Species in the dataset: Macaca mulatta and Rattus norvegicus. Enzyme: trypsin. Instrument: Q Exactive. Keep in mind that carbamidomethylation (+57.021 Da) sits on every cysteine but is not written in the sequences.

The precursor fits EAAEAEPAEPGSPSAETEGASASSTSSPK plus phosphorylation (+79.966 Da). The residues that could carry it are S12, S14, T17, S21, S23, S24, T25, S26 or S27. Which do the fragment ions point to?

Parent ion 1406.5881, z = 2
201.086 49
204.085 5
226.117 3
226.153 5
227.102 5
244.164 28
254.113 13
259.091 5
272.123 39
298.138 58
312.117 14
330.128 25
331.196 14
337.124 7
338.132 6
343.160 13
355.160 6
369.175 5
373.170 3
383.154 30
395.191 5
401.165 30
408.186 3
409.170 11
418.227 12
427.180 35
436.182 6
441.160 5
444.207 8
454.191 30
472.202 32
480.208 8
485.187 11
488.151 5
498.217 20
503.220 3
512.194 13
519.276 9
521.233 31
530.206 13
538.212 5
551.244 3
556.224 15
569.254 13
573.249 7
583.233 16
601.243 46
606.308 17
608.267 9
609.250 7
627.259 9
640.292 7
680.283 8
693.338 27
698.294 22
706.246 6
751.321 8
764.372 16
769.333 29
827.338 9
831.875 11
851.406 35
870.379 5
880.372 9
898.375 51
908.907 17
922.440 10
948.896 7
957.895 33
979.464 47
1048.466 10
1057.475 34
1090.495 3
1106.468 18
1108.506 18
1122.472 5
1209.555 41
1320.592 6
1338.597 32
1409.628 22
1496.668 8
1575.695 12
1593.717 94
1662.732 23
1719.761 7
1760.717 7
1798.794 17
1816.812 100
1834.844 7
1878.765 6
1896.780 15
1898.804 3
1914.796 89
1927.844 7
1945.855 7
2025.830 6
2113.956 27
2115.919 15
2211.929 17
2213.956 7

EAAEAEPAEPGS[Phospho]PSAETEGASASSTSSPK, modified at S12. The signal assigned to y16 at 1496.668 and y17 at 1593.717 is compatible with S12 and not with S14. y13 at 1209.555, y14 at 1338.597 and y17 at 1593.717 can be explained by S12 but not by T17. Modification at S12 explains y11 at 979.464, y13 at 1209.555 and y17 at 1593.717; modification at S21 does not.

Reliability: almost certain
Identified fragments: 201.086: b2, 226.153: y2-H2O, 227.102: int EP, 244.164: y2, 254.113: b3-H2O, 272.123: b3, 298.138: int AEP, 312.117: int EAE-H2O, 330.128: int EAE, 331.196: y3, 343.160: int AAEA, 355.160: int AEPG, 369.175: int AEPA, 373.170: a4, 383.154: b4-H2O, 395.191: int PAEP, 401.165: b4, 418.227: y4, 427.180: int EAEP, 444.207: a5, 454.191: b5-H2O, 472.202: b5, 519.276: y5, 573.249: a6, 583.233: b6-H2O, 601.243: b6, 606.308: y6, 680.283: b7-H2O, 693.338: y7, 698.294: b7, 751.321: b8-H2O, 764.372: y8, 769.333: b8, 831.875: y18-H3PO4++, 851.406: y9, 870.379: a9, 880.372: b9-H2O, 898.375: b9, 908.907: y20-H3PO4++, 922.440: y10, 948.896: y20-H2O++, 957.895: y20++, 979.464: y11, 1057.475: y23-H3PO4++, 1090.495: y12-H2O, 1106.468: y23++, 1108.506: y12, 1209.555: y13, 1320.592: y14-H2O, 1338.597: y14, 1409.628: y15, 1496.668: y16, 1575.695: y17-H2O, 1593.717: y17, 1662.732: y18-H3PO4, 1719.761: y19-H3PO4, 1760.717: y18, 1816.812: y20-H3PO4, 1896.780: y20-H2O, 1914.796: y20, 1945.855: y21-H3PO4, 2025.830: y21-H2O, 2113.956: y23-H3PO4, 2211.929: y23